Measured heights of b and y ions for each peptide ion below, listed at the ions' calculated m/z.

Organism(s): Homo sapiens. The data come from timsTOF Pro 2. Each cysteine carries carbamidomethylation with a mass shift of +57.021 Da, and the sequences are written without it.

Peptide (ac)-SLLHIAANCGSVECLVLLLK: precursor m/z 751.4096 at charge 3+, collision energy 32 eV
243.13|46.58 "b2+"
260.20|52.05 "y2+"
356.22|68.51 "b3+"
373.28|32.89 "y3+"
486.36|49.32 "y4+"
540.27|68.51 "b10++"
587.35|78.08 "y10++"
633.32|100.00 "b12++"
788.42|13.70 "y14++"
883.93|75.34 "b16++"
940.47|80.81 "b17++"
997.02|16.44 "b18++"

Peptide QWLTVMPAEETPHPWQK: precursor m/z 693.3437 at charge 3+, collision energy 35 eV
275.17|57.14 "y2+"
315.15|54.32 "b2+"
396.71|40.01 "y6++"
428.23|62.85 "b3+"
447.24|100.00 "y7++"
461.25|15.71 "y3+"
558.30|100.00 "y4+"
628.35|15.71 "b5+"
660.32|72.89 "y11++"
695.36|17.15 "y5+"
725.84|94.30 "y12++"
759.39|20.00 "b6+"
775.38|70.02 "y13++"
792.42|15.71 "y6+"
825.90|37.15 "y14++"
882.44|62.85 "y15++"
893.46|50.00 "y7+"
966.46|81.42 "b16++"
1022.51|50.00 "y8+"
1319.64|28.57 "y11+"

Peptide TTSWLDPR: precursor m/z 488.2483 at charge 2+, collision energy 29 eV
272.17|100.00 "y2+"
290.13|35.84 "b3+"
387.20|28.34 "y3+"
476.21|12.30 "b4+"
500.28|25.66 "y4+"
686.36|24.60 "y5+"
773.39|52.39 "y6+"
874.44|21.39 "y7+"

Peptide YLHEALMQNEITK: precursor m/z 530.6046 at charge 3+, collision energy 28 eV
248.16|100.00 "y2+"
307.65|50.00 "b5++"
361.24|39.01 "y3+"
366.70|91.46 "y6++"
414.21|13.42 "b3+"
490.29|48.78 "y4+"
543.26|28.05 "b4+"
604.33|81.69 "y5+"
614.29|47.56 "b5+"
615.28|85.35 "b10++"
727.38|75.59 "b6+"
732.39|76.81 "y6+"
858.42|47.56 "b7+"
863.43|12.19 "y7+"
986.48|47.56 "b8+"

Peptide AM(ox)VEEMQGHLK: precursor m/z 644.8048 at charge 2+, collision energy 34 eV
219.08|54.05 "b2+"
318.15|29.74 "b3+"
397.26|94.58 "y3+"
447.19|54.05 "b4+"
454.28|41.89 "y4+"
582.34|58.11 "y5+"
713.38|16.21 "y6+"
842.42|100.00 "y7+"
971.46|28.37 "y8+"
1070.53|29.74 "y9+"

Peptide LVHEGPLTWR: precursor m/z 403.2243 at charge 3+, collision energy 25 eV
361.20|16.13 "y2+"
462.25|100.00 "y3+"
498.26|82.28 "y8++"
536.28|61.28 "b5+"
575.33|40.33 "y4+"
633.34|77.44 "b6+"
746.42|61.28 "b7+"

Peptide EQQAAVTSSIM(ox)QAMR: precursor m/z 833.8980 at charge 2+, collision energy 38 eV
258.11|100.00 "b2+"
377.20|44.14 "y3+"
386.17|12.61 "b3+"
457.20|56.74 "b4+"
528.24|33.33 "b5+"
627.31|20.72 "b6+"
652.29|37.84 "y5+"
728.36|10.81 "b7+"
765.37|42.33 "y6+"
815.39|9.91 "b8+"
852.41|36.04 "y7+"
939.44|24.33 "y8+"
1040.49|23.43 "y9+"
1139.55|39.65 "y10+"
1210.59|21.62 "y11+"